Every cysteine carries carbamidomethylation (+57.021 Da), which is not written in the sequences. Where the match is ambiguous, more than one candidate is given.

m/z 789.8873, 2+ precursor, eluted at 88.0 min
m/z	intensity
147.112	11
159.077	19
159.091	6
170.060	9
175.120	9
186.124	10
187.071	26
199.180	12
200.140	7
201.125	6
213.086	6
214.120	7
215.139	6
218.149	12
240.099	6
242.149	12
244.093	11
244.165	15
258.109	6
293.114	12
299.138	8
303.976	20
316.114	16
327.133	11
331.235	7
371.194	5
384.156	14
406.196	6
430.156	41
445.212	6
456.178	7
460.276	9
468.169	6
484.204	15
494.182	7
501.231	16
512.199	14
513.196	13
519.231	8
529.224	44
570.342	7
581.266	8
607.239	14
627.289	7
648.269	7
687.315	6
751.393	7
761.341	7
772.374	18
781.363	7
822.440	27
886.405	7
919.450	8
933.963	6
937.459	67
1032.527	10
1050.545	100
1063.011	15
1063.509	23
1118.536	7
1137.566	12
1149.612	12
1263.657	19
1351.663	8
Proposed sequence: N[+0.9840]AENVIDSFQEIAK
Certainty: confident
Modifications: deamidation on N1 | Elemental formula: C68H107N17O26 | Monoisotopic mass: 1577.7573 Da | Precursor error: +1.7 ppm | Matched intensity: 58% | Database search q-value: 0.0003 | From protein: Progonadoliberin (GNRH1, Q0VBW7) | Location: 37-50
Peak identities:
- 147.112: y1
- 159.077: a2
- 186.124: internal-NV-28
- 187.071: b2
- 200.140: y2-18
- 201.125: y2-17
- 214.120: internal-NV
- 218.149: y2
- 240.099: internal-QE-18
- 244.093: internal-EN
- 258.109: internal-QE
- 316.114: b3
- 331.235: y3
- 371.194: internal-QEI
- 430.156: b4
- 460.276: y4
- 501.231: a5
- 512.199: b5-17
- 529.224: b5
- 822.440: y7
- 919.450: y8-18
- 937.459: y8
- 1032.527: y9-18
- 1050.545: y9
- 1149.612: y10
- 1263.657: y11

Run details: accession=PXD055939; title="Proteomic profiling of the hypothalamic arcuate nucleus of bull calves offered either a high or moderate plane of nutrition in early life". Sample origin: Bos taurus. Conditions of this sample: material: hypothalamic arcuate nucleus. Digestion: trypsin. Spectra were acquired by HCD fragmentation; the instrument was Q Exactive HF.